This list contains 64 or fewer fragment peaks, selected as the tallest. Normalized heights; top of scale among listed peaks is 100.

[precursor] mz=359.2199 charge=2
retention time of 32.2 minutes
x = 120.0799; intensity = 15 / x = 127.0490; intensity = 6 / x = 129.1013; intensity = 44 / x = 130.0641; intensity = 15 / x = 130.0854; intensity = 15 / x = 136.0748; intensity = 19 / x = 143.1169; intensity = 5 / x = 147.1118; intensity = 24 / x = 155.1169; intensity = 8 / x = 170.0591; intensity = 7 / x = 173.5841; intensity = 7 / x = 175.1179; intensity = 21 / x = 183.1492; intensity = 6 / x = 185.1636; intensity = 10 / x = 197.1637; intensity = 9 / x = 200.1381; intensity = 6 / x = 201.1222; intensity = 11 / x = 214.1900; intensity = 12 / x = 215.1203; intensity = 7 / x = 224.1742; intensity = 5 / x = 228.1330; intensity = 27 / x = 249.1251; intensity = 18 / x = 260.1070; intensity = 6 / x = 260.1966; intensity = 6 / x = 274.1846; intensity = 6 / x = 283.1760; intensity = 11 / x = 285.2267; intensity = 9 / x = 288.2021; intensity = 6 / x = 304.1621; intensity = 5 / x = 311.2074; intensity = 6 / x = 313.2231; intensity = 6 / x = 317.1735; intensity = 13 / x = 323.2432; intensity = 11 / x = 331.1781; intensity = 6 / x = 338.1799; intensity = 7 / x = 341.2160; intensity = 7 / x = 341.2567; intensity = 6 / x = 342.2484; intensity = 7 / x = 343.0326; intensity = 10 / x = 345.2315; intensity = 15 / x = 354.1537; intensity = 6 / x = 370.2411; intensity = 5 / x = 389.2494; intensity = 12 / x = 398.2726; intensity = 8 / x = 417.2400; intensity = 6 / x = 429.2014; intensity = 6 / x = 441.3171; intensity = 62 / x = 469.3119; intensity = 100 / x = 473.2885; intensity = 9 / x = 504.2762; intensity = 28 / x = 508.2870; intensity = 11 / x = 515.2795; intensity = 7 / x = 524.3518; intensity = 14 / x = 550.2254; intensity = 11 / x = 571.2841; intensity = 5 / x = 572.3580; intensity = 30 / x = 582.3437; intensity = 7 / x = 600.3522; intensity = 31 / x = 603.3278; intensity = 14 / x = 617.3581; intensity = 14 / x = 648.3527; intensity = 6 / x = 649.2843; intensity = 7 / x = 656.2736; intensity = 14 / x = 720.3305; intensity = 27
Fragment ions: 214.1900 -> a2, 224.1742 -> b2-H2O, 228.1330 -> internal VGA, 249.1251 -> y2, 260.1070 -> internal GAM, 323.2432 -> b3-H2O, 341.2160 -> internal IVGA, 341.2567 -> b3, 398.2726 -> b4, 441.3171 -> a5, 469.3119 -> b5, 572.3580 -> a6, 582.3437 -> b6-H2O, 600.3522 -> b6
Interpretation: KIVGAMV
Confidence: highly likely, 85%
Competing matches: none found
Mods: none; Monoisotopic mass: 716.4255 Da; Precursor mass error: -0.3 ppm; Explained intensity: 37%; Termini: one end was not made by the enzyme; Residues the ladder does not order: K1-V3

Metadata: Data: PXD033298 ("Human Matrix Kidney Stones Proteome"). Taxonomy: Homo sapiens. Conditions of this sample: material: kidney matrix stone; clinical group: nephrolithiasis; extract: guanidine HCl/EDTA protein extract, tryptic digest. Digestion protease: trypsin. Data acquired on Orbitrap Fusion.